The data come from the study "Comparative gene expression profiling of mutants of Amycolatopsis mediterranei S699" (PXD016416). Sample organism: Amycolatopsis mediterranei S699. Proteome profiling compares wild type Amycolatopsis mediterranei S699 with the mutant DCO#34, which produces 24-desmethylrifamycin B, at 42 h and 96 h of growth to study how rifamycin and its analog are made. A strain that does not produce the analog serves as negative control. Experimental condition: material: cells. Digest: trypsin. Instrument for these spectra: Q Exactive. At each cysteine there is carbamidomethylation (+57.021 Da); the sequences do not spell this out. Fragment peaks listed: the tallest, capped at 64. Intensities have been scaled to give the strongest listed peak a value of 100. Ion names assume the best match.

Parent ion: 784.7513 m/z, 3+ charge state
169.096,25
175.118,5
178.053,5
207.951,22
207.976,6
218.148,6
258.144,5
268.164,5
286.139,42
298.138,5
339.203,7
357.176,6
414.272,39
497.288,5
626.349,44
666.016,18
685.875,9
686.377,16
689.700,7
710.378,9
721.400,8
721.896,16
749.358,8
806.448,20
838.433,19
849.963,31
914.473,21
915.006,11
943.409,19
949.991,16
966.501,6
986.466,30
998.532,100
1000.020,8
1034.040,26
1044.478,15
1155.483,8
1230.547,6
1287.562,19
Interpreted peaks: {"y1 +R": 175.118, "y14²⁺": 685.875, "y15²⁺ +A": 721.400, "y17²⁺ +GL": 806.448, "y18²⁺ +S": 849.963, "y19²⁺ +E": 914.473, "y20²⁺ +A": 949.991, "y21²⁺ +P": 998.532, "y22²⁺ +A": 1034.040, "y22³⁺": 689.700, "b3 +DGI": 286.139, "b4 +A": 357.176, "a3": 258.144, "int. PAE": 298.138}
Proposed peptide: DGIAPAESGLAGQAGGLSGRPLTTR
ID confidence: 90%
Theoretical neutral mass: 2351.2193 Da
Mass error: +5.4 ppm
Intensity explained: 45%
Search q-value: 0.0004
Protein's organism: Amycolatopsis mediterranei
Observed mass: 2351.232 Da
Another precursor seems to contribute: APLGWDSTDPDPVAK/2 at m/z 784.88, with b2 169.096, y2 218.148, b4 339.203, y4 414.272, y6 626.349, b9 943.409, y10 1044.478